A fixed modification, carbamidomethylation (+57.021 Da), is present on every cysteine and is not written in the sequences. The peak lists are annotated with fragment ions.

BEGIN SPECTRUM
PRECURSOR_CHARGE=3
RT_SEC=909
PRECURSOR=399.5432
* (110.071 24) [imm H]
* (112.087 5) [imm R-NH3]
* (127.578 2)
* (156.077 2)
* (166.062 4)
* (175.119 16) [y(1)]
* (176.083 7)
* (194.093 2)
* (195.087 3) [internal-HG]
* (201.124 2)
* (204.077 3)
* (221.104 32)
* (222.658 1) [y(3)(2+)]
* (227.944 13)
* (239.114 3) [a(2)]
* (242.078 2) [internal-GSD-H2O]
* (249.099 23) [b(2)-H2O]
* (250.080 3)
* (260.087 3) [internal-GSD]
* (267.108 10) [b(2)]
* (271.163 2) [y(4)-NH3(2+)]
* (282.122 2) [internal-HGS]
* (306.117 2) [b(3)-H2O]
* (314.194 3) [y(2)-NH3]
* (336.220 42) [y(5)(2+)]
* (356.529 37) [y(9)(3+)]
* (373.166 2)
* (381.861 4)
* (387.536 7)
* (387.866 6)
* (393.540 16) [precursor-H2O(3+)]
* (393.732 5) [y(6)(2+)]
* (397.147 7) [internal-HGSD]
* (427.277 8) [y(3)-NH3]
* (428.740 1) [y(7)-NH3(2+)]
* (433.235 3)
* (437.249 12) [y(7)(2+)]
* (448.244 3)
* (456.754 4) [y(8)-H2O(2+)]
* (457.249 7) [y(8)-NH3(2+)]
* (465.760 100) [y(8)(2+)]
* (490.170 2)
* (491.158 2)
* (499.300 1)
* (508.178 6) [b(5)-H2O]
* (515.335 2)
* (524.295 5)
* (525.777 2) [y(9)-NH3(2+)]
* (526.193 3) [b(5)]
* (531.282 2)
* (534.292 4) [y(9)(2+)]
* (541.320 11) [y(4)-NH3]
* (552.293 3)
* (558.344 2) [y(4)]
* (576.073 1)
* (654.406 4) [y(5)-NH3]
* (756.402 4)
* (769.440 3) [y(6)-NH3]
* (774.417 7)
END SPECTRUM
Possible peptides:
1. EHGSDLNLRR	firm
Theoretical neutral mass: 1195.6058 Da; Precursor mass error: +1.7 ppm; Cleavages seen: 8 of 9; Source protein: Glucose-6-phosphate isomerase (Gpi, A0AAX6RH59); Observed mass: 1195.608 Da

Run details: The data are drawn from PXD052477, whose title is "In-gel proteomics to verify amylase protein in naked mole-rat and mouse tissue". The study covers Mus musculus and Heterocephalus glaber. Protease used: trypsin. Fragmentation was carried out by HCD, with Orbitrap Exploris 480 as the instrument.